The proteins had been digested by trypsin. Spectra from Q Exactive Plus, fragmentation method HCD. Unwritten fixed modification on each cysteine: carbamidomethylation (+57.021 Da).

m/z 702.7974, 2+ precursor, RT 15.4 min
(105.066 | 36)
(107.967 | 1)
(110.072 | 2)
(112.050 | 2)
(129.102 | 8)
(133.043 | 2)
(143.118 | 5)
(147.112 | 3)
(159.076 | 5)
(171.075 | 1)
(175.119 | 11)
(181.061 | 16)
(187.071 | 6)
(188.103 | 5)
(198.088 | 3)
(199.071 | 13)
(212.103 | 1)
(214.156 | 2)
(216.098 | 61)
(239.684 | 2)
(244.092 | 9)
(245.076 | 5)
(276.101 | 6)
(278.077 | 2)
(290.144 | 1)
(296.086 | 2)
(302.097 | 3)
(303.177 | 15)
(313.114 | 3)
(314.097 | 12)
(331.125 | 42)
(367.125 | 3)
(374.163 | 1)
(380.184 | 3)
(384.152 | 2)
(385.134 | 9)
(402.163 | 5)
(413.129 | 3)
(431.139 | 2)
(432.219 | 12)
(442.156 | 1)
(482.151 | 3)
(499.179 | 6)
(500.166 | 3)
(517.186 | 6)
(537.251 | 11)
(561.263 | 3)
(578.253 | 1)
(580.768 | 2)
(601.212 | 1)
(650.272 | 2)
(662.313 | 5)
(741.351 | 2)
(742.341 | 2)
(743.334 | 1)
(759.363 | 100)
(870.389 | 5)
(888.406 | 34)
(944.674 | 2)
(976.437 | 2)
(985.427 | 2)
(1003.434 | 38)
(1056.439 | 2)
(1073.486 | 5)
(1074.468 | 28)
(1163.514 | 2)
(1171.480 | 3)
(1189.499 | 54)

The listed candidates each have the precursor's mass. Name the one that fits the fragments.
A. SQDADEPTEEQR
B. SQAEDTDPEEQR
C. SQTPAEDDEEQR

SQDADEPTEEQR (A).

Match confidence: very strong, 99%
Peak assignments:
* 175.119 = y1
* 303.177 = y2
* 432.219 = y3
* 561.263 = y4
* 662.313 = y5
* 759.363 = y6
* 380.184 = y6^2
* 888.406 = y7
* 1003.434 = y8
* 1074.468 = y9
* 1189.499 = y10
* 216.098 = b2
* 331.125 = b3
* 402.163 = b4
* 517.186 = b5
* 741.351 = y6-18
* 742.341 = y6-17
* 870.389 = y7-18
* 985.427 = y8-18
* 1171.480 = y10-18
* 650.272 = y11-18^2
* 198.088 = b2-18
* 199.071 = b2-17
* 313.114 = b3-18
* 314.097 = b3-17
* 384.152 = b4-18
* 385.134 = b4-17
* 499.179 = b5-18
* 500.166 = b5-17
* 188.103 = a2
* 159.076 = internal DA-28
* 187.071 = internal DA
* 244.092 = internal QD
* 245.076 = internal DE
* 302.097 = internal DAD
* 431.139 = internal DADE